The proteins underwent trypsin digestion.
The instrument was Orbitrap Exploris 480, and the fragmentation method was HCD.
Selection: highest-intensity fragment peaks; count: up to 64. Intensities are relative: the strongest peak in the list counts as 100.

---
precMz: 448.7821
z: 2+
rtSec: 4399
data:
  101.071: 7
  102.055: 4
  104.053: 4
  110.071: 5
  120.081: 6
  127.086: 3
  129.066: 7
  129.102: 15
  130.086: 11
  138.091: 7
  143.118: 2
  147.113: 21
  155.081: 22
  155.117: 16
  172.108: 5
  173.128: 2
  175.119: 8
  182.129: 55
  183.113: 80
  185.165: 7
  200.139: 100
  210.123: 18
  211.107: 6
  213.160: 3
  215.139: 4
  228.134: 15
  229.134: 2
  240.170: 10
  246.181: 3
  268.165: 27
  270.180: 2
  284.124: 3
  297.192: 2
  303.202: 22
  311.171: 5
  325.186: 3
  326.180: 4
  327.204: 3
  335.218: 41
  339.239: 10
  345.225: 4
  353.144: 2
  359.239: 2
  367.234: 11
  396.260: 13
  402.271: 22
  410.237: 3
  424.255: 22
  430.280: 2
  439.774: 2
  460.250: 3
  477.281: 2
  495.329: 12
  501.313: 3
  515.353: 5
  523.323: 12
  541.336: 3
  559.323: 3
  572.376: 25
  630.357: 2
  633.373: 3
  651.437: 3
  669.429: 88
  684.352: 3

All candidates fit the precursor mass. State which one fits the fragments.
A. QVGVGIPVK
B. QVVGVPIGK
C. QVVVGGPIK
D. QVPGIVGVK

Answer: D
The b and y ions that match come to 5 for A, 5 for B, 5 for C and 10 for D.

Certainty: 99%
Identified fragments: a1 = 101.071; internal-PG-CO = 127.086; y1-H2O = 129.102; y1-NH3 = 130.086; y1 = 147.113; internal-PG = 155.081; internal-IV-CO = 185.165; a2 = 200.139; b2-H2O = 210.123; b2-NH3 = 211.107; internal-IV = 213.160; b2 = 228.134; y2 = 246.181; internal-PGI = 268.165; internal-GIV = 270.180; a3 = 297.192; y3 = 303.202; b3 = 325.186; internal-GIVG = 327.204; y7 2+ = 335.218; internal-VPGI = 367.234; y4 = 402.271; internal-PGIVG = 424.255; precursor-H2O 2+ = 439.774; b5-H2O = 477.281; y5 = 515.353; internal-PGIVGV = 523.323; y6 = 572.376; b7-H2O = 633.373; y7 = 669.429